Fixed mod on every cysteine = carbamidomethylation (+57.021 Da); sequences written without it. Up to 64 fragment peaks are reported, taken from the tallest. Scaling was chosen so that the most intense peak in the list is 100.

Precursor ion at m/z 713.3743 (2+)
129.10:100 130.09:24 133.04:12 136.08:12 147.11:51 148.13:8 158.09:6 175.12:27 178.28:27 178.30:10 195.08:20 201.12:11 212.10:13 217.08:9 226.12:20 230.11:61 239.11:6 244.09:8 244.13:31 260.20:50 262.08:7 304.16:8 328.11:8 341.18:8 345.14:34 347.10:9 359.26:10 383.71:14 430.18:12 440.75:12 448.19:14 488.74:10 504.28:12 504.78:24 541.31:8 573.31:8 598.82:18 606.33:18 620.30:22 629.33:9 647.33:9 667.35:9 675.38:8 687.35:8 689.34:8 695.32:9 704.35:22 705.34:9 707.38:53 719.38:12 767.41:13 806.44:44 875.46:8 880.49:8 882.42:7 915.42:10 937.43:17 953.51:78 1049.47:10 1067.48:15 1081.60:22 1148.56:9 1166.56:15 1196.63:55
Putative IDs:
1. TQDKFVTCSVIK [0.99]
Mods: only the fixed ones | Theoretical neutral mass: 1424.7334 Da | Error: +0.5 ppm | Backbone bonds with an ion: 9 of 11 | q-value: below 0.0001 | Organism: Mus musculus | Measured neutral mass: 1424.734 Da | Order not shown by the fragments: T1-Q2, C8-S9
Annotation: 147.11 y1, 260.20 y2, 359.26 y3, 606.33 y5, 707.38 y6, 806.44 y7, 953.51 y8, 1081.60 y9, 541.31 y9^2, 1196.63 y10, 598.82 y10^2, 230.11 b2, 345.14 b3, 620.30 b5, 719.38 b6, 1067.48 b9, 1166.56 b10, 129.10 y1-H2O, 130.09 y1-NH3, 212.10 b2-H2O, 328.11 b3-NH3, 1049.47 b9-H2O, 201.12 VT internal, 244.09 QD internal, 244.13 DK internal, 262.08 TC internal, 448.19 VTCS internal, 133.04 immonium C(cam)

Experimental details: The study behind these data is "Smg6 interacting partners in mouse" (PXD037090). Sample from Mus musculus. Adult mouse testis lysate in nondenaturing buffer; IP with anti-SMG6, anti-SMG7 or rabbit IgG on Dynabeads Protein G; washed; nanoLC (C18, 30 min gradient) Orbitrap MS with HCD data-dependent acquisition. Conditions of this sample: material: chromatoid body from testis; genotype: Smg6 germ-cell conditional knockout (Ngn3-Cre); extract: DDX4 immunoprecipitation (chromatoid body isolation). Proteolysis: trypsin. Tandem mass spectra were obtained on LTQ Orbitrap Elite by means of HCD fragmentation.